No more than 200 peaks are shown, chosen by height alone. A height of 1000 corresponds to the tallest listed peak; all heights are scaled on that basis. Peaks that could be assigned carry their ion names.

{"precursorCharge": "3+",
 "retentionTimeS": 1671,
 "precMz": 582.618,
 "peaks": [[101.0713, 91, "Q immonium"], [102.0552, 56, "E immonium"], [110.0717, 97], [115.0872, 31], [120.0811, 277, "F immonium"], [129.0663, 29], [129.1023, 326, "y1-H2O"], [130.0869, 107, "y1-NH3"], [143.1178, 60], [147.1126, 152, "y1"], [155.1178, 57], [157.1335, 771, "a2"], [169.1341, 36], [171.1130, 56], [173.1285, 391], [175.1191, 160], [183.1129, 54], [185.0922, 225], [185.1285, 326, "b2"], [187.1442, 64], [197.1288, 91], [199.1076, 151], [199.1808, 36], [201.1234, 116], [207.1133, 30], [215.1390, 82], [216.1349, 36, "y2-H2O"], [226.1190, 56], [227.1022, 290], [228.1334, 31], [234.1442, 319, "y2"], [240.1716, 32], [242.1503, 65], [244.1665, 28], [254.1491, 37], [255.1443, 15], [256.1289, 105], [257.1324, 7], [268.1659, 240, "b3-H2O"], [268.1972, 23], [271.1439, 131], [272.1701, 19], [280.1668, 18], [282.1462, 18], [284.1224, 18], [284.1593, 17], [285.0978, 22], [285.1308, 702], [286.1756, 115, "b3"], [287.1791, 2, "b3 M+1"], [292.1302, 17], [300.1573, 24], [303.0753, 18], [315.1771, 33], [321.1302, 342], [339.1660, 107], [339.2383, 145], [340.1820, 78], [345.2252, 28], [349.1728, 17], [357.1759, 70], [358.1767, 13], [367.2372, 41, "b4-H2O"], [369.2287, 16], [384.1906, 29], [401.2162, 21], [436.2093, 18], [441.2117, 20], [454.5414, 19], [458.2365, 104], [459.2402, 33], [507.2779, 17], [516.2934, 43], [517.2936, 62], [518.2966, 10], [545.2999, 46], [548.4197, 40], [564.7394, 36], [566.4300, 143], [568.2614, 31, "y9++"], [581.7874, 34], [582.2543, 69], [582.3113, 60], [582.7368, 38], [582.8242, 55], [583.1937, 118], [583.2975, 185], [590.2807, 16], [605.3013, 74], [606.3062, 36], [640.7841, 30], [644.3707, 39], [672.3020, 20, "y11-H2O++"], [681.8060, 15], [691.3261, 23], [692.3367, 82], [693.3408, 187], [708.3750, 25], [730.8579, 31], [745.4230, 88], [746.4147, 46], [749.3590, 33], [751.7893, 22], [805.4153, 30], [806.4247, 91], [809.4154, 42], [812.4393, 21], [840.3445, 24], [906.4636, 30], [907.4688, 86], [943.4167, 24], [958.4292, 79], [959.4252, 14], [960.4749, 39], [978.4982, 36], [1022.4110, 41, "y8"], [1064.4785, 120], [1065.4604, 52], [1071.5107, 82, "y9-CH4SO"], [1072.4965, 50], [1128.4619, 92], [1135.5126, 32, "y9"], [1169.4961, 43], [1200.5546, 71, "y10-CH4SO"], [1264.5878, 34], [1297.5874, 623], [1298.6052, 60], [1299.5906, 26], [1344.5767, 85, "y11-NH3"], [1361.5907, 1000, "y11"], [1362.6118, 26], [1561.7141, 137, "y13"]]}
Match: ALTVPELTQQM[Oxidation]FDSK with a sodium ion in place of a proton (+21.982 Da) (unlocalised) - 90%

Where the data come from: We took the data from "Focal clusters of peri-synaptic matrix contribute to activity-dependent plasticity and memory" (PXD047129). The material is from Mus musculus. The proteins had been digested by trypsin. Note that the instrument was Q Exactive HF.